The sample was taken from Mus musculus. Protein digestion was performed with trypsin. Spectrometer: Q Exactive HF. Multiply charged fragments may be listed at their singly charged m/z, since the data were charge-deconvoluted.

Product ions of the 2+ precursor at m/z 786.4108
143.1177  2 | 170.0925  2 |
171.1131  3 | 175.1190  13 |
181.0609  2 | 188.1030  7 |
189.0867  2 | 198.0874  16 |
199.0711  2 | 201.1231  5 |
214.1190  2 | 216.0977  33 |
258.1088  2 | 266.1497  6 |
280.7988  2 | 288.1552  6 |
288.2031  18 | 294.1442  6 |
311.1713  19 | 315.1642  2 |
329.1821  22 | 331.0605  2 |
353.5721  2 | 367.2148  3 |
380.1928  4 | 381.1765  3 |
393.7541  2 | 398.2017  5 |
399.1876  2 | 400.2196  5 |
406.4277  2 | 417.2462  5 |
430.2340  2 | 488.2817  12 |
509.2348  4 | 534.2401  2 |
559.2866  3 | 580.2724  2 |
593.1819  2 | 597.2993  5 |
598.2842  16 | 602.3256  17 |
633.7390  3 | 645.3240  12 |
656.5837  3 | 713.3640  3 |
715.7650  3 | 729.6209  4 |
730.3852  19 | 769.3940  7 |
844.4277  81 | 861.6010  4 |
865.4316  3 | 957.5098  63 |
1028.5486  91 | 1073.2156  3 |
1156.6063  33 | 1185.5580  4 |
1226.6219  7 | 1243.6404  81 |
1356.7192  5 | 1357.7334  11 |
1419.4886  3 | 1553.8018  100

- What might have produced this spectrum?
  QSLSQALNQNAELR
Confidence in the match: almost certain, 99%

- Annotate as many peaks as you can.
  [(175.1190, "y1 +R"), (288.2031, "y2 +L"), (417.2462, "y3 +E"), (488.2817, "y4 +A"), (602.3256, "y5 +N"), (730.3852, "y6 +Q"), (844.4277, "y7 +N"), (957.5098, "y8 +L"), (1028.5486, "y9 +A"), (1156.6063, "y10 +Q"), (1243.6404, "y11 +S"), (1356.7192, "y12 +L"), (216.0977, "b2 +QS"), (329.1821, "b3 +L"), (400.2196, "y3-NH3"), (713.3640, "y6-NH3"), (1226.6219, "y11-NH3"), (198.0874, "b2-H2O"), (199.0711, "b2-NH3"), (311.1713, "b3-H2O"), (398.2017, "b4-H2O"), (399.1876, "b4-NH3"), (597.2993, "b6-H2O"), (598.2842, "b6-NH3"), (188.1030, "a2"), (201.1231, "SL internal"), (288.1552, "SLS internal")]

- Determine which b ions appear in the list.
  b2 and b3.